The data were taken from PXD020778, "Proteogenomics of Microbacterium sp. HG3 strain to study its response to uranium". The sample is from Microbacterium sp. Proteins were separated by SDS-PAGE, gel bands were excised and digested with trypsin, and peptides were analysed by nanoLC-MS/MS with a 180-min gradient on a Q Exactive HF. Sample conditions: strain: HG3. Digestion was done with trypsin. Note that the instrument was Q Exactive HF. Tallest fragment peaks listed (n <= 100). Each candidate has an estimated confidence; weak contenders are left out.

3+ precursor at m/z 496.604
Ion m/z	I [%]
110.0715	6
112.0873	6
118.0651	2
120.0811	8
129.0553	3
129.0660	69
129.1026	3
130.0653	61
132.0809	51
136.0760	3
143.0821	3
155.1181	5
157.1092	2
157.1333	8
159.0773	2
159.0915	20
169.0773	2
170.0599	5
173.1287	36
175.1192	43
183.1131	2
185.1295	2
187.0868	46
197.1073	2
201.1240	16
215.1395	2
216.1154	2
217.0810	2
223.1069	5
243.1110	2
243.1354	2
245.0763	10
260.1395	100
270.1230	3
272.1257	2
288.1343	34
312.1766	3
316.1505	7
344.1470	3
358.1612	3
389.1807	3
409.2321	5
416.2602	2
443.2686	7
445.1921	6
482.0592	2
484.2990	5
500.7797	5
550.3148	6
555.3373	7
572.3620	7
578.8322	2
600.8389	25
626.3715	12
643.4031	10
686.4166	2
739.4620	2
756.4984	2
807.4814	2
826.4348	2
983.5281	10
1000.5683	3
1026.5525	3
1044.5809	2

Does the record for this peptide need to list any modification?
No, nothing to report.

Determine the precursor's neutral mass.
1486.790 Da, i.e. (m/z − 1.00728) × 3.

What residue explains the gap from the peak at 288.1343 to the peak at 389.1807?
The peaks are 101.0464 apart, matching threonine (T) with residue mass 101.0477.

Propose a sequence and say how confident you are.
* TWTVDELAAAVRR (confident)

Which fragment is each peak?
112.0873 is R-NH3 immonium | 143.0821 is AA internal | 157.1092 is y1-H2O | 157.1333 is LA-CO internal | 159.0915 is W immonium | 173.1287 is TV-CO internal | 175.1192 is y1 | 183.1131 is TV-H2O internal | 185.1295 is LA internal | 201.1240 is TV internal | 215.1395 is EL-CO internal | 217.0810 is DE-CO internal | 243.1354 is EL internal | 245.0763 is DE internal | 260.1395 is a2 | 270.1230 is b2-H2O | 288.1343 is b2 | 316.1505 is TVD internal | 344.1470 is VDE internal | 358.1612 is DEL internal | 389.1807 is b3 | 443.2686 is y8++ | 445.1921 is TVDE internal | 484.2990 is y4-NH3 | 500.7797 is y9++ | 550.3148 is y10++ | 555.3373 is y5-NH3 | 572.3620 is y5 | 600.8389 is y11++ | 626.3715 is y6-NH3 | 643.4031 is y6 | 739.4620 is y7-NH3 | 983.5281 is y9-NH3 | 1000.5683 is y9

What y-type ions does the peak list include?
y1, y5, y6, y8, y9, y10 and y11.